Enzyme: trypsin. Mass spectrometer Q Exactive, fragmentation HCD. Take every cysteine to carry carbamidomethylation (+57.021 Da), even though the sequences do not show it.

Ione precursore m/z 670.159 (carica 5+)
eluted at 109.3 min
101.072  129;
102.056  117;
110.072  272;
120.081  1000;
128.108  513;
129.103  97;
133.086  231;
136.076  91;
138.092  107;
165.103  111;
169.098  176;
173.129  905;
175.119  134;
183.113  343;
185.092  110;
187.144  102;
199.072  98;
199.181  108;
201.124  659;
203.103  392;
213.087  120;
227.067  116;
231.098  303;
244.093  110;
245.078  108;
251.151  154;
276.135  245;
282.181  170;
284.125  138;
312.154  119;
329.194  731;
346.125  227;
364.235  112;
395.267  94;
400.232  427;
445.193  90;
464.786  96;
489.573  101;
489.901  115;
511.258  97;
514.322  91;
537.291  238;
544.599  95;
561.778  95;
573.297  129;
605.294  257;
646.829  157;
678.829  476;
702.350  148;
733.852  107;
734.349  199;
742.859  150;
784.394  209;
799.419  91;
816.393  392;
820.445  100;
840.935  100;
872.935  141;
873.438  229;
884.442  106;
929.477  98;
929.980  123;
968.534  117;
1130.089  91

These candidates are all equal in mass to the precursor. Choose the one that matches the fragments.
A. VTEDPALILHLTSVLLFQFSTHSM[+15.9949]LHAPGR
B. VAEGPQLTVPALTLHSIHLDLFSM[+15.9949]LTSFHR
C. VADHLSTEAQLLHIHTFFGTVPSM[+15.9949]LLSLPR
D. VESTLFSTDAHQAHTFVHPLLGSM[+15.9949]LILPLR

VTEDPALILHLTSVLLFQFSTHSM[+15.9949]LHAPGR, choice A.

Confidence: 99%
Peak assignments:
- imm Q, 101.072
- imm E, 102.056
- imm H, 110.072
- imm F, 120.081
- y3(2+), 165.103
- internal PA, 169.098
- a2, 173.129
- y1, 175.119
- b2-H2O, 183.113
- internal DP-CO, 185.092
- b2, 201.124
- internal TE-CO, 203.103
- internal DP, 213.087
- internal ED-H2O, 227.067
- internal TE, 231.098
- internal ED, 245.078
- internal LH, 251.151
- internal FQ, 276.135
- internal PAL, 282.181
- internal DPA, 284.125
- b3-H2O, 312.154
- y3, 329.194
- internal TED, 346.125
- internal ILH, 364.235
- internal PALI, 395.267
- y4, 400.232
- b4, 445.193
- y9(2+), 511.258
- y5, 537.291
- y14(3+), 544.599
- y10(2+), 561.778
- y11-CH4SO(2+), 573.297
- y11(2+), 605.294
- y12-CH4SO(2+), 646.829
- y12(2+), 678.829
- y13-H2O(2+), 733.852
- y13-NH3(2+), 734.349
- y13(2+), 742.859
- y14-CH4SO(2+), 784.394
- y14(2+), 816.393
- y8-CH4SO, 820.445
- y15-CH4SO(2+), 840.935
- y15(2+), 872.935
- y15(2+) iso1, 873.438
- y8, 884.442
- y16(2+), 929.477
- y16(2+) iso1, 929.980